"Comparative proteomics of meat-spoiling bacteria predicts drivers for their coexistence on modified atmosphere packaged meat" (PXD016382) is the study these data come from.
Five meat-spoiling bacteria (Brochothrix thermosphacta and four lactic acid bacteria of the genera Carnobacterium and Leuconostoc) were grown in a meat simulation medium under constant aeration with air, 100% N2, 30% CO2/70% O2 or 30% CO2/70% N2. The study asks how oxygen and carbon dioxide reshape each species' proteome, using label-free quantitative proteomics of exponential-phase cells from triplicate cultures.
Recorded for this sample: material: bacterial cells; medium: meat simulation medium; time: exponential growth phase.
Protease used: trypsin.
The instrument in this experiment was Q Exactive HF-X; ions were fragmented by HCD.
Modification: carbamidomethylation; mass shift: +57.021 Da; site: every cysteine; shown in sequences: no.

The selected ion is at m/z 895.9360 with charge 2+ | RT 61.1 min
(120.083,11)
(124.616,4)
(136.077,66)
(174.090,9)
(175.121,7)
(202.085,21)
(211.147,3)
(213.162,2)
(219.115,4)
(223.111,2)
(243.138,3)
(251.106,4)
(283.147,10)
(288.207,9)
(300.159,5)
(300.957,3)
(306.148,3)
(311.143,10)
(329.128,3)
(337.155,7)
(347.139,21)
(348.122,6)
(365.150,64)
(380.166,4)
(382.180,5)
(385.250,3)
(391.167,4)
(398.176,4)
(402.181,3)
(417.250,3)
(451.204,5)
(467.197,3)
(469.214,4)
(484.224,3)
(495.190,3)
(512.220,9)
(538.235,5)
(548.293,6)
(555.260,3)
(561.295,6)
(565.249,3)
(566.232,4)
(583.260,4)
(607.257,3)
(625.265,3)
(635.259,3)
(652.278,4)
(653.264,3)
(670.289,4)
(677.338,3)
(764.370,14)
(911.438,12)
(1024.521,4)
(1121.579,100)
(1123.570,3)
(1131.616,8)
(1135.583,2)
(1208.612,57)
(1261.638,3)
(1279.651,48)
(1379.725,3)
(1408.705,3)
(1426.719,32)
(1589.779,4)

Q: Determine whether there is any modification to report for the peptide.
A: No, none.

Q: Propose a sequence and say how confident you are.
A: NSYFASPLFSEMELR
Match confidence: very strong, 99%
Runners-up: nothing close

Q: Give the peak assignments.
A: y9 (1121.579), imm Y (136.077), b3 (365.150), y10 (1208.612), y11 (1279.651), y12 (1426.719), b2 (202.085), b3-18 (347.139), y6 (764.370), y7 (911.438), imm F (120.083), YF internal (311.143), YF-28 internal (283.147), a2 (174.090), b4 (512.220), y2 (288.207), a3 (337.155), y1 (175.121), y4 (548.293), b3-17 (348.122), y9^2 (561.295), YFA internal (382.180), SYF internal (398.176), SY internal (251.106), y8 (1024.521), b6-18 (652.278), y13 (1589.779), SYFA internal (469.214), b5 (583.260), FA internal (219.115), SYF-18 internal (380.166), b5-17 (566.232), b6 (670.289), FAS internal (306.148), y11-18 (1261.638), y5 (677.338), y3 (417.250), a4 (484.224), b6-17 (653.264), a5 (555.260), b5-18 (565.249), b4-17 (495.190), EL internal (243.138), PL internal (211.147), y12-18 (1408.705), SY-28 internal (223.111)

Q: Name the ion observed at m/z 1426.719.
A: The signal at m/z 1426.719 is annotated y12: the last 12 residues (FASPLFSEMELR), charge 1+.

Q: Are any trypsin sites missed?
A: Missed sites: 0.